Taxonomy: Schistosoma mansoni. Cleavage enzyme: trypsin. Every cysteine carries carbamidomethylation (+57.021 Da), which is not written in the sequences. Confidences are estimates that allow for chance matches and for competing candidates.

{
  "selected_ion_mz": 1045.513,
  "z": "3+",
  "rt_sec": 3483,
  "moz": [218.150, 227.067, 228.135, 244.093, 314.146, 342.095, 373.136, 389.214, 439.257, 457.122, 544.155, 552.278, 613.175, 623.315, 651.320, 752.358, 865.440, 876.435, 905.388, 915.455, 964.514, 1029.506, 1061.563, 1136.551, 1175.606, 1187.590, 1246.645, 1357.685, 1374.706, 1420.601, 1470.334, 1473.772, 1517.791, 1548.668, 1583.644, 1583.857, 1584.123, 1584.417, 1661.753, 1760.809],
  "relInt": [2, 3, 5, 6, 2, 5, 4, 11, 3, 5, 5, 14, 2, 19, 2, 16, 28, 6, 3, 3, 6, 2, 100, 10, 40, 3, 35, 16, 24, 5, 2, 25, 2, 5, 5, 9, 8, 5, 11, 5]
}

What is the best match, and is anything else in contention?
EDDDSSKKGTLEDQIVQANPVLEAYGNAK (0.99)

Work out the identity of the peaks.
218.15  y2
227.07  b2-H2O
228.14  int VQ
244.09  int DQ
314.15  int QAN
342.10  b3-H2O
373.14  int EDQ
389.21  y4
439.26  int PVLE
457.12  b4-H2O
544.16  b5-H2O
552.28  y5
623.32  y6
752.36  y7
865.44  y8
905.39  b8
964.51  y9
1061.56  y10
1175.61  y11
1246.65  y12
1357.69  y13-NH3
1374.71  y13
1420.60  b13
1473.77  y14
1548.67  b14
1661.75  b15
1760.81  b16

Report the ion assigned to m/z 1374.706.
The m/z 1374.706 peak is y13, meaning the last 13 residues (QANPVLEAYGNAK), charge 1+.

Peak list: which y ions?
y2, y4, y5, y6, y7, y8, y9, y10, y11, y12, y13 and y14.

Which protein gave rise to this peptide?
Paramyosin (A0A3Q0KIP4), residues 199 to 227 (shared; other genes: 2).

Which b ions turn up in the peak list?
b8, b13, b14, b15 and b16.